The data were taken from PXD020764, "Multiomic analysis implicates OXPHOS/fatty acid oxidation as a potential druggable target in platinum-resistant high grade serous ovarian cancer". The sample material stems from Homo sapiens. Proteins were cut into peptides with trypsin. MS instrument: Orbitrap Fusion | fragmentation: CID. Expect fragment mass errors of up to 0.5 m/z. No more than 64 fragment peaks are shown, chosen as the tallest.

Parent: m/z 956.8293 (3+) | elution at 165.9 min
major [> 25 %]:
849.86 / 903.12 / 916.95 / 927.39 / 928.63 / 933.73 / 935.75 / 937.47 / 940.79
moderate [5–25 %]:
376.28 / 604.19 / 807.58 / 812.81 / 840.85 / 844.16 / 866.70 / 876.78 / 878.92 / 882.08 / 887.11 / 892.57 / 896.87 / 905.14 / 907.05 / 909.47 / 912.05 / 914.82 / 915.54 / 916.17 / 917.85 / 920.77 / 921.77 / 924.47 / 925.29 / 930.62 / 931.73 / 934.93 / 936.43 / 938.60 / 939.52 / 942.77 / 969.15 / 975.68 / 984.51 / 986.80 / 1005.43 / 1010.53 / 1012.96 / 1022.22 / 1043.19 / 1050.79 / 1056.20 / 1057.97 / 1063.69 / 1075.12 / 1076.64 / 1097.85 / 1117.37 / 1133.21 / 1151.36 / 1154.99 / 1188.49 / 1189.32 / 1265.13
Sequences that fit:
  (+229.16)-GLC(+57.02)HAYWAPNFWALYNALDK(+229.16): 98%
Formula: C131[13C]8H196N30[15N]2O32S
Precursor error: +1.3 ppm
Matched intensity: 10%
Backbone bonds with an ion: 6 of 19
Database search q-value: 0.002
Protein: Dolichyl pyrophosphate Glc1Man9GlcNAc2 alpha-1,3-glucosyltransferase (ALG8, Q9BVK2)
Position in protein: 275-294
Observed mass: 2867.466 Da
Assignments:
b7 1117.37
b17++ 1133.21
y13++ 876.78
y1 376.28
b16++ 1097.85
b8 1188.49
y12++ 840.85
y17++ 1154.99
b8 M+1 1189.32